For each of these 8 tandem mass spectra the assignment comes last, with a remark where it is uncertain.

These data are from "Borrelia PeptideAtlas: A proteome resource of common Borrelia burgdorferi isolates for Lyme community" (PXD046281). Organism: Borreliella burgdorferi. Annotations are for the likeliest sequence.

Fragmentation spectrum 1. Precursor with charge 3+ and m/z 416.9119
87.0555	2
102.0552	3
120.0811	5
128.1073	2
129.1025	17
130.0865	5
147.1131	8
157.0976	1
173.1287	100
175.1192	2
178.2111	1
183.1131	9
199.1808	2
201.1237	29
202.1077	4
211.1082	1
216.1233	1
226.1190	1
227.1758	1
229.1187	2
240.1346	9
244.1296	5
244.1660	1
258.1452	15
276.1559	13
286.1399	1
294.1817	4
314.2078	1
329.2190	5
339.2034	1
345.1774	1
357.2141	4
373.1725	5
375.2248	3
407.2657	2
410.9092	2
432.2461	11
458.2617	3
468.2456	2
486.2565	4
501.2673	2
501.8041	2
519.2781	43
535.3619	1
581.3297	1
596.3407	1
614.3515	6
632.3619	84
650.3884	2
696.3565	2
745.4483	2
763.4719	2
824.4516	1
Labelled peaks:
mz,ion
173.1287,a2
632.3619,y6
519.2781,y5
201.1237,b2
129.1025,y1-H2O
258.1452,b3
432.2461,y4
240.1346,b3-H2O
183.1131,b2-H2O
147.1131,y1
614.3515,b6
329.2190,a4
373.1725,internal SGVE
244.1296,internal SGV
130.0865,y1-NH3
357.2141,b4
486.2565,b5
102.0552,immonium E
458.2617,a5
468.2456,b5-H2O
501.2673,y5-H2O
229.1187,internal VE
157.0976,internal GV
286.1399,internal GVE
596.3407,b6-H2O
226.1190,internal SGV-H2O
339.2034,b4-H2O
211.1082,internal VE-H2O
Leading candidate: LSGVEKLSN[Deamidated]AVK via the M+3 peak
ID confidence: 99%
Modified residues: deamidation on N9
Molecular formula: C54H96N14O19
Precursor neutral mass: 1247.714 Da (M+3 peak)

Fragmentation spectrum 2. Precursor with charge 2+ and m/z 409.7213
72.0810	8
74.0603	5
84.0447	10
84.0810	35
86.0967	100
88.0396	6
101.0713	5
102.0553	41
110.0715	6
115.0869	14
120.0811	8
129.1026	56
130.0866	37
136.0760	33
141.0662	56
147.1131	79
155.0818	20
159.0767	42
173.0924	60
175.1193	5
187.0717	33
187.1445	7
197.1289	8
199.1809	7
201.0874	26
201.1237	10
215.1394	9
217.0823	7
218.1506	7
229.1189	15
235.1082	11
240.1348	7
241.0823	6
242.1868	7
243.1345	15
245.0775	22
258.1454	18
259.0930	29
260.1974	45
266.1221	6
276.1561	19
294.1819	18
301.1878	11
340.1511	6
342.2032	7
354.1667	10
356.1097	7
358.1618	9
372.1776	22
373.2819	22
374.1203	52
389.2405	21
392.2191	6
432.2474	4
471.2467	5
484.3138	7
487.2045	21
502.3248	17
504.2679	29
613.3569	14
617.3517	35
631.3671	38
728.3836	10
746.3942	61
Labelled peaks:
mz,ion
86.0967,immonium L/I
147.1131,y1
746.3942,y6
129.1026,y1-H2O
374.1203,internal N[Deamidated]EE
260.1974,y2
159.0767,a2
102.0553,immonium E
631.3671,y5
130.0866,y1-NH3
84.0810,immonium K-NH3
187.0717,b2
373.2819,y3
372.1776,internal EEI
487.2045,internal N[Deamidated]EEI
502.3248,y4
613.3569,y5-H2O
728.3836,y6-H2O
84.0447,immonium E-H2O
354.1667,internal EEI-H2O
356.1097,internal N[Deamidated]EE-H2O
484.3138,y4-H2O
242.1868,y2-H2O
Leading candidate: AN[Deamidated]EEILK via the M+1 peak
ID confidence: 99%
Modified residues: deamidation on N2
Molecular formula: C35H60N8O14
Precursor neutral mass: 817.428 Da (M+1 peak)

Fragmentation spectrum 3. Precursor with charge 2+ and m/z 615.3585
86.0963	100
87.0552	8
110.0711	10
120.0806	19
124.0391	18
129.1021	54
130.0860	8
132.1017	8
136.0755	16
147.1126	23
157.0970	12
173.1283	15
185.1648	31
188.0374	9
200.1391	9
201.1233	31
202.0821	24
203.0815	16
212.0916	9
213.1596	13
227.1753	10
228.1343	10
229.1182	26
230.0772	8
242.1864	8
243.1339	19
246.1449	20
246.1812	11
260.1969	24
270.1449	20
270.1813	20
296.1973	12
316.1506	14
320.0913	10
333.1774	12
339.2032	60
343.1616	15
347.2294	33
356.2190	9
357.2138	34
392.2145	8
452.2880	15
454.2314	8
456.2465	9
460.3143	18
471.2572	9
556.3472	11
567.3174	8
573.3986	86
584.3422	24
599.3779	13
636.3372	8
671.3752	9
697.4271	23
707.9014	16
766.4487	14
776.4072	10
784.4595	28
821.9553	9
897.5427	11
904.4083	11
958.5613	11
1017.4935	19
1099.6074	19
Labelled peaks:
mz,ion
86.0963,immonium L/I
339.2032,b3-H2O
357.2138,b3
784.4595,b7
229.1182,y2-NH3
584.3422,b5
697.4271,b6
246.1449,y2
1099.6074,y10-NH3
343.1616,internal N[Deamidated]NI
316.1506,y3-NH3
766.4487,b7-H2O
333.1774,y3
897.5427,b8
556.3472,a5
228.1343,y2-H2O
456.2465,internal N[Deamidated]NIL
471.2572,b4
242.1864,b2
454.2314,b4-NH3
87.0552,immonium N
567.3174,b5-NH3
132.1017,y1
Leading candidate: LKN[Deamidated]NILSISNL
ID confidence: 85%
Alternative assignments: LKNN[Deamidated]ILSISNL (confidence 10%)
The peaks do not settle the modification site.
Modified residues: deamidation on N3
Molecular formula: C54H96N14O18
Mass error: -0.2 ppm
Precursor neutral mass: 1228.702 Da

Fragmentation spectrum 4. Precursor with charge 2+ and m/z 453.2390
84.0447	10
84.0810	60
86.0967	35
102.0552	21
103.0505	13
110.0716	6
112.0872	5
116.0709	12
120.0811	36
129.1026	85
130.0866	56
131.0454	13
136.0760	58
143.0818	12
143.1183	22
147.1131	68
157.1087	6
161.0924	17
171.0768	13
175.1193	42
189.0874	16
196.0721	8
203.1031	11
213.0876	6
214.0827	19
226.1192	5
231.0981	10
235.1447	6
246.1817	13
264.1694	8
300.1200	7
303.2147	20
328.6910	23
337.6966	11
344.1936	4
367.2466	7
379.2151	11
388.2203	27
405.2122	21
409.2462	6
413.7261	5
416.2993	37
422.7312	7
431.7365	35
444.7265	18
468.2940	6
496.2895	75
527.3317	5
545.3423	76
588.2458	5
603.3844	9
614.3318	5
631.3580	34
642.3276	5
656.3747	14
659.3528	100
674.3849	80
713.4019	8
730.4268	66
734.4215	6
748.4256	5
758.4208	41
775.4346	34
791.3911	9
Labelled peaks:
mz,ion
674.3849,y5
545.3423,y4
84.0810,immonium K-NH3
175.1193,y1
416.2993,y3
86.0967,immonium L/I
775.4346,y6
388.2203,y6^2
328.6910,y5-H2O^2
102.0552,a1
303.2147,y2
656.3747,y5-H2O
203.1031,a2
379.2151,y6-H2O^2
337.6966,y5^2
231.0981,b2
84.0447,immonium E-H2O
264.1694,y4-H2O^2
157.1087,y1-H2O
213.0876,b2-H2O
527.3317,y4-H2O
112.0872,immonium R-NH3
Leading candidate: [Acetyl]-STEELKR via the M+1 peak
ID confidence: 90%
Modified residues: acetylation on the N-terminus
Molecular formula: C37H65N11O15
Precursor neutral mass: 904.463 Da (M+1 peak)

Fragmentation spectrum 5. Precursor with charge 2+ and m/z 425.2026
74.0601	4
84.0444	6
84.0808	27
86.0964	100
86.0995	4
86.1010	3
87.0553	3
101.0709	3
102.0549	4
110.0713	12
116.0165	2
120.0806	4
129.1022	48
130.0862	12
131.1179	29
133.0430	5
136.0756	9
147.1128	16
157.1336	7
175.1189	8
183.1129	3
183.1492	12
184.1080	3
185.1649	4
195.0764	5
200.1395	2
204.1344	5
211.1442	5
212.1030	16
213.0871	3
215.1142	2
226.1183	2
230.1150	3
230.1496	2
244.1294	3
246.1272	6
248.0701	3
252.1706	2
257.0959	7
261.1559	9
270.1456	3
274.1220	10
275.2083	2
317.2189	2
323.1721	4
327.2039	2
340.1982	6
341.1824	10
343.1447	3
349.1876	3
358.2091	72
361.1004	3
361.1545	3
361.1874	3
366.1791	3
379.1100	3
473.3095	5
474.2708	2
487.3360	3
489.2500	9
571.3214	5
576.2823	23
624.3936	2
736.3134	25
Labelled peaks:
mz,ion
86.0964,immonium L/I
358.2091,y3
129.1022,y1-H2O
84.0808,immonium K-NH3
736.3134,y6
576.2823,y5
212.1030,internal PN
147.1128,y1
130.0862,y1-NH3
341.1824,y3-NH3
274.1220,b2
261.1559,y2
489.2500,y4
246.1272,a2
340.1982,y3-H2O
133.0430,immonium C(cam)
184.1080,internal PN-CO
379.1100,internal C[Carbamidomethyl]SM
248.0701,internal C[Carbamidomethyl]S
343.1447,b3-H2O
361.1004,internal C[Carbamidomethyl]SM-H2O
244.1294,y2-NH3
361.1545,b3
87.0553,immonium N
Leading candidate: LC[Carbamidomethyl]SMPNK
ID confidence: 99%
Modified residues: carbamidomethylation on C2
Molecular formula: C34H60N10O11S2
Mass error: +2.6 ppm
Precursor neutral mass: 848.391 Da

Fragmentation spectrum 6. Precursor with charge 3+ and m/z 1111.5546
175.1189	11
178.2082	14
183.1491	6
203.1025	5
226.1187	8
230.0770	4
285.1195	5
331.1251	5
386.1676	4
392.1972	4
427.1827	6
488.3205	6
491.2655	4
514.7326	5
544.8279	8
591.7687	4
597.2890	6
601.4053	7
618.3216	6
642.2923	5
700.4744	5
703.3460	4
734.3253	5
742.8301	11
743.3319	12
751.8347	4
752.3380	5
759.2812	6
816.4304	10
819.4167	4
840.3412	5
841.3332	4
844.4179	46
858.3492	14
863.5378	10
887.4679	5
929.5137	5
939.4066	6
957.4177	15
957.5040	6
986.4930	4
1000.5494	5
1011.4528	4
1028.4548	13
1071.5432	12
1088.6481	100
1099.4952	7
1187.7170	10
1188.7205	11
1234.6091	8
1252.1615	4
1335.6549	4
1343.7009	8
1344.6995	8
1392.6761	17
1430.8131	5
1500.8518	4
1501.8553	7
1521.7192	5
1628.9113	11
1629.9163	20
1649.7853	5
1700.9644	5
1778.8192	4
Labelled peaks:
mz,ion
844.4179,y7
1392.6761,y12
1071.5432,y9
175.1189,y1
816.4304,b7
1234.6091,y10
1344.6995,b12 isotope
1343.7009,b12
957.5040,y8
183.1491,a2
597.2890,internal PIEQE
618.3216,y5
1521.7192,y13
1649.7853,y14
929.5137,b8
1000.5494,b9
1335.6549,y11
392.1972,internal PFF
1778.8192,y15
491.2655,internal PFFV
703.3460,internal PDPFFV
Leading candidate: LPDPFFVLATQNPIEQEGTYNLPESQLDR via the M+1 peak
ID confidence: 85%
Modified residues: none
Molecular formula: C150H227N37O49
Precursor neutral mass: 3331.642 Da (M+1 peak)

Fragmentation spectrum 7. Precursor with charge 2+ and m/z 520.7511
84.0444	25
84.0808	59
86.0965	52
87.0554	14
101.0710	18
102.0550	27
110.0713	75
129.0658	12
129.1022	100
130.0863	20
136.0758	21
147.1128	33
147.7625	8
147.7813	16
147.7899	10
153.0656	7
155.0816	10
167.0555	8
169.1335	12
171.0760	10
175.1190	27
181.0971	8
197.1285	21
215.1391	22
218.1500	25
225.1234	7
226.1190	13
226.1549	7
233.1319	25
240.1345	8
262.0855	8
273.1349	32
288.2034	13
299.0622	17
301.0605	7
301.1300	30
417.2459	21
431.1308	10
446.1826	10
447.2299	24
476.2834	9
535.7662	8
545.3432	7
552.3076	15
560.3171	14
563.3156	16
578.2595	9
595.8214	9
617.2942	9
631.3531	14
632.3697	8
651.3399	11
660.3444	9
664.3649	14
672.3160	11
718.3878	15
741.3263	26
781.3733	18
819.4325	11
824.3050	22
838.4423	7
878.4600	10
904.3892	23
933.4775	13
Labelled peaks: -
Leading candidate: no peptide assigned
Precursor neutral mass: 1039.488 Da

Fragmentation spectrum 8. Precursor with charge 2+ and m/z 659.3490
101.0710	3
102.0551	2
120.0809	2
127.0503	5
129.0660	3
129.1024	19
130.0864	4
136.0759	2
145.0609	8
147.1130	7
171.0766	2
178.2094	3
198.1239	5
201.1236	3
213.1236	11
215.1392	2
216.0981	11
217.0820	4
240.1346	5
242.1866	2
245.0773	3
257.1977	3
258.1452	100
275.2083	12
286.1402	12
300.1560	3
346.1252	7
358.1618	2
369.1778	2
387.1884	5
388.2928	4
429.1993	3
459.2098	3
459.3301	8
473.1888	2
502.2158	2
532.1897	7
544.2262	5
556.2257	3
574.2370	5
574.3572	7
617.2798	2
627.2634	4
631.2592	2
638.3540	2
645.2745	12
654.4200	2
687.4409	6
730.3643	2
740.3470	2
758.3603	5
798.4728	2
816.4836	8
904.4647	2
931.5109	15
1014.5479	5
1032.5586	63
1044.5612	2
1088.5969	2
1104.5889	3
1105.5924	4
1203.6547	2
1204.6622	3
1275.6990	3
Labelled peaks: -
Leading candidate: unknown
Precursor neutral mass: 1316.683 Da